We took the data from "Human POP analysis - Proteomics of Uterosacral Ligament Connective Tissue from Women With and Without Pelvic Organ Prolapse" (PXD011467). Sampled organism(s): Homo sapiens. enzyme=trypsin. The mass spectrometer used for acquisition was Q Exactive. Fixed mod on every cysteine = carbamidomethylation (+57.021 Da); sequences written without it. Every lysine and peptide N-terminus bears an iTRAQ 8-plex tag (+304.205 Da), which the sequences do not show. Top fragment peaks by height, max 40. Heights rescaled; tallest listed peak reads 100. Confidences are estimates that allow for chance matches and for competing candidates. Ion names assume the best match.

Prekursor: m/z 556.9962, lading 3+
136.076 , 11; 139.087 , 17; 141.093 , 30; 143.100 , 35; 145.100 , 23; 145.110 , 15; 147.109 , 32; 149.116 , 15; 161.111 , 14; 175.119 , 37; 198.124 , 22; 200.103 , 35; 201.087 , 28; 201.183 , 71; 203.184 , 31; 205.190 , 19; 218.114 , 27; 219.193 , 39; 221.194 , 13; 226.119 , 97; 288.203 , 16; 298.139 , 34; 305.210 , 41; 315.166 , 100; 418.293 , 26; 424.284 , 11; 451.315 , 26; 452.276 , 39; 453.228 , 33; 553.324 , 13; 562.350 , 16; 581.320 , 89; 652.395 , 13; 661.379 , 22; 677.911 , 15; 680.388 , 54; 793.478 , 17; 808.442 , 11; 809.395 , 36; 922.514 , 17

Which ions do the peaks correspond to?
200.103 -> y2-H2O; 201.087 -> y2-NH3; 218.114 -> y2; 298.139 -> y3-NH3; 305.210 -> intact tag; 315.166 -> y3; 424.284 -> a1; 452.276 -> b1; 553.324 -> a2; 581.320 -> b2; 652.395 -> a3; 677.911 -> b6++; 680.388 -> b3; 793.478 -> b4; 922.514 -> b5

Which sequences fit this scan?
FEVIEKPQA
Reliability: 99%

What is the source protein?
ATP synthase peripheral stalk subunit F6, mitochondrial (ATP5PF, P18859), residues 100 to 108.

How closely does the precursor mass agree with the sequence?
Expected m/z 556.9975; deviation -2.4 ppm.

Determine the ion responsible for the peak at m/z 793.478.
m/z 793.478 represents b4, namely the first 4 residues (FEVI), charge 1+.

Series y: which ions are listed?
y2 and y3.